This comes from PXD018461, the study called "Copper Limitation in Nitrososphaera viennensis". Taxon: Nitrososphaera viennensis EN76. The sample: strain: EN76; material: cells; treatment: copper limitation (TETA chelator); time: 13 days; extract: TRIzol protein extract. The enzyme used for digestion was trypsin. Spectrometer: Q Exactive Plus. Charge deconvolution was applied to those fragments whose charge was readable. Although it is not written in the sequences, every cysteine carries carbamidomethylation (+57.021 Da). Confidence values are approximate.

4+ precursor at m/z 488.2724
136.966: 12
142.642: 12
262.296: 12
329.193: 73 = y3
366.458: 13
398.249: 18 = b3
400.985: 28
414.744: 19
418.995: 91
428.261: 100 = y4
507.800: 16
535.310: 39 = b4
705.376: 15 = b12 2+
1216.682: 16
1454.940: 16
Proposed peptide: RLQHQFGLKEDGIVGPR (strong)
Formula: C86H140N28O24; Monoisotopic mass: 1949.0595 Da; Error: +0.5 ppm; Backbone bonds with an ion: 5 of 16; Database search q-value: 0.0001; Taxon: Nitrososphaera viennensis; Measured neutral mass: 1949.060 Da; Residues whose order the peaks leave open: R1-Q3, Q5-G12, G15-R17